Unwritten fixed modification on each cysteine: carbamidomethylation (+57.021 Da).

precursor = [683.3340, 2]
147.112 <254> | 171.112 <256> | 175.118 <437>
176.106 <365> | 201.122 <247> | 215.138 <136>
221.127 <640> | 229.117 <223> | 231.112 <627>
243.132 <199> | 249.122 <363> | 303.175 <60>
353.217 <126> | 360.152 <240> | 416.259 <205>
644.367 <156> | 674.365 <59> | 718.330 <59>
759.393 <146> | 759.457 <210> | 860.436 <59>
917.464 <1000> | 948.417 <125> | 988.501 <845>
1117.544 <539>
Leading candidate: FTEAGTDEVLQR (confidence 0.99)
Modified residues: none | Monoisotopic mass: 1364.6572 Da | Mass error: -2.8 ppm | Backbone bonds with an ion: 9 of 11 | Precursor neutral mass: 1364.653 Da | Residues the ladder does not order: F1-T2, E8-V9
What each peak is: 917.464 = y8 | 988.501 = y9 | 221.127 = a2 | 231.112 = b2-18 | 1117.544 = y10 | 175.118 = y1 | 249.122 = b2 | 201.122 = int EV-28 | 360.152 = b3-18 | 229.117 = int EV | 416.259 = y3 | 644.367 = y5 | 759.393 = y6 | 303.175 = y2 | 860.436 = y7

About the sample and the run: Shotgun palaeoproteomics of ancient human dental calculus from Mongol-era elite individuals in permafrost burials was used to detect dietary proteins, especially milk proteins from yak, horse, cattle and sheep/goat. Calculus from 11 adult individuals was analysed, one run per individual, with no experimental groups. Experimental condition: organism: Homo sapiens; material: dental calculus (archaeological); extract: SP3 protein extraction, trypsin digest. The digest was prepared with trypsin.